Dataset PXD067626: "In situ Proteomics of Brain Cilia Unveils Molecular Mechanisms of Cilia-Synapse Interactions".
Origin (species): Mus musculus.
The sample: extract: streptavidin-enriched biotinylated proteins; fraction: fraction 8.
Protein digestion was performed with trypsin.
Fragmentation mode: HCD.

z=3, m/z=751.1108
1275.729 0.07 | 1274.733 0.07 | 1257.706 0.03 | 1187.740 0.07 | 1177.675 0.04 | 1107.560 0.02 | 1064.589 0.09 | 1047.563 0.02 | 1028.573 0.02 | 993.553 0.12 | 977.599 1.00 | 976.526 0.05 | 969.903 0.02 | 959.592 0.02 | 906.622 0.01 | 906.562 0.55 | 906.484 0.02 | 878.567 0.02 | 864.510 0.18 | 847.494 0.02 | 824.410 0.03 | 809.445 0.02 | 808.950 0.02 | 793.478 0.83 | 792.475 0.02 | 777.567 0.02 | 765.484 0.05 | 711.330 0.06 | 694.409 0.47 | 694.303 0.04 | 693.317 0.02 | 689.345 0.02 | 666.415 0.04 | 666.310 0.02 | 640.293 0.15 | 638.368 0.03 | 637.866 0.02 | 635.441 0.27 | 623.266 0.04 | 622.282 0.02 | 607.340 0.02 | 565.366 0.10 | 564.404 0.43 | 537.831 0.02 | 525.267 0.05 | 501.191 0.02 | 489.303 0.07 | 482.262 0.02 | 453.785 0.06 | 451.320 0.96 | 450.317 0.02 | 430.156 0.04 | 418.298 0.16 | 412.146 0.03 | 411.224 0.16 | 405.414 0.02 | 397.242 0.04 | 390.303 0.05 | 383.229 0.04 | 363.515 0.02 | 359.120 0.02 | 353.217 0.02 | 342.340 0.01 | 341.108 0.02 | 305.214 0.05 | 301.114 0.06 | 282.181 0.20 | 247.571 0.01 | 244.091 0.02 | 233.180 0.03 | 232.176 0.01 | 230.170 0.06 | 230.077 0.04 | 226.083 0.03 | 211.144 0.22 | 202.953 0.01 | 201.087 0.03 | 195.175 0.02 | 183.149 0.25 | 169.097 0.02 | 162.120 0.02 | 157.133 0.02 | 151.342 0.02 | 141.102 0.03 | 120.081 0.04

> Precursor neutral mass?
It comes to 2250.311 Da, via (m/z − 1.00728) × 3.

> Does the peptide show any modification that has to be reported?
Yes, namely a TMTpro tag on the N-terminus and a TMTpro tag on K15.

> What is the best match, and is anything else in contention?
1) [TMTpro]-IFEVLAPLAENDAIK[TMTpro] | 99%

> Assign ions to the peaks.
451.320 -> y1 +K[TMTpro], 564.404 -> y2 +I, 635.441 -> y3 +A, 864.510 -> y5 +ND, 993.553 -> y6 +E, 1064.589 -> y7 +A, 1177.675 -> y8 +L, 1274.733 -> y9 +P, 637.866 -> y9 2+, 418.298 -> b1 +[TMTpro]-I, 565.366 -> b2 +F, 694.409 -> b3 +E, 793.478 -> b4 +V, 906.562 -> b5 +L, 977.599 -> b6 +A, 1187.740 -> b8 +PL, 976.526 -> y6-NH3, 1047.563 -> y7-NH3, 1257.706 -> y9-NH3, 959.592 -> b6-H2O, 390.303 -> a1, 666.415 -> a3, 765.484 -> a4, 878.567 -> a5, 141.102 -> int(AP-CO), 169.097 -> int(AP), 183.149 -> int(PL-CO), 201.087 -> int(AE), 211.144 -> int(PL), 226.083 -> int(EN-H2O), 230.077 -> int(ND), 244.091 -> int(EN), 282.181 -> int(LAP), 301.114 -> int(NDA), 341.108 -> int(END-H2O), 353.217 -> int(APLA), 359.120 -> int(END), 411.224 -> int(PLAE), 430.156 -> int(AEND), 525.267 -> int(PLAEN), 640.293 -> int(PLAEND), 120.081 -> immonium F, 305.214 -> cleaved tag, 638.368 -> y9 2+ isotope, 1275.729 -> y9 isotope

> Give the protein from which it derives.
Rap1 GTPase-GDP dissociation stimulator 1 (Rap1gds1, E9Q912), residues 244 to 258; number of other genes with the same peptide: 1.